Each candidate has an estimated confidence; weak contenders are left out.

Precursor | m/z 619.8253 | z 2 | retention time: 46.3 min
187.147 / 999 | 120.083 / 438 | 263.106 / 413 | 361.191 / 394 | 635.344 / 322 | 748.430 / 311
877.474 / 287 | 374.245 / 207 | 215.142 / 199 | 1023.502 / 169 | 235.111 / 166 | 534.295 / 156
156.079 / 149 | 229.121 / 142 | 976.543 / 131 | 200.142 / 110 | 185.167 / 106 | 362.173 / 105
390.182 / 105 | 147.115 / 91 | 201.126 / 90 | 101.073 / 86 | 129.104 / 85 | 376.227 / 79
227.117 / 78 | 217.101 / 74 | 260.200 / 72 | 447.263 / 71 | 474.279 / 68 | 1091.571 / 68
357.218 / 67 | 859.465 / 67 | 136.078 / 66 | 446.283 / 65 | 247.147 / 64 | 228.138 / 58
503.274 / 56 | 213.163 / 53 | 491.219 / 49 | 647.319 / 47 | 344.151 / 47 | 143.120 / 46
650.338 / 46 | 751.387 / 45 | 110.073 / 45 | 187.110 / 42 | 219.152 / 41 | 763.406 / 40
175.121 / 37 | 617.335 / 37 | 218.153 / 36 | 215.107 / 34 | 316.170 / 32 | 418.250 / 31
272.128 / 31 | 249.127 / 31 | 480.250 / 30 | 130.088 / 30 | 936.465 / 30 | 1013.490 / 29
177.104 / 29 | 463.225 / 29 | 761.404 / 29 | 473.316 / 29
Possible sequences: {"FDVELTSAGTAK": 0.99}
Modifications: none
Formula: C54H87N13O20
Monoisotopic mass: 1237.6190 Da
Backbone bonds with an ion: 10 of 11
Measured neutral mass: 1237.636 Da
Fragment matches:
  147.115 y_1
  218.153 y_2
  376.227 y_4
  447.263 y_5
  534.295 y_6
  635.344 y_7
  748.430 y_8
  877.474 y_9
  976.543 y_10
  1091.571 y_11
  263.106 b_2
  362.173 b_3
  491.219 b_4
  129.104 y_1-H2O
  130.088 y_1-NH3
  200.142 y_2-H2O
  201.126 y_2-NH3
  617.335 y_7-H2O
  859.465 y_9-H2O
  235.111 a_2
  463.225 a_4
  187.110 internal DV-CO
  187.147 internal LT-CO
  215.107 internal DV
  215.142 internal LT
  229.121 internal VE
  344.151 internal DVE
  120.083 immonium F

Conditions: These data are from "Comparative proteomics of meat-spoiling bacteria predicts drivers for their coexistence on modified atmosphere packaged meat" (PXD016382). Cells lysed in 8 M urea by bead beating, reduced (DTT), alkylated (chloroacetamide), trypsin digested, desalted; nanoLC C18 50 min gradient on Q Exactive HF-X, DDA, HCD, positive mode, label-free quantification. Experimental condition: material: bacterial cells; medium: meat simulation medium; time: exponential growth phase. The protein sample was treated with trypsin for digestion. MS instrument: Q Exactive HF-X | fragmentation: HCD.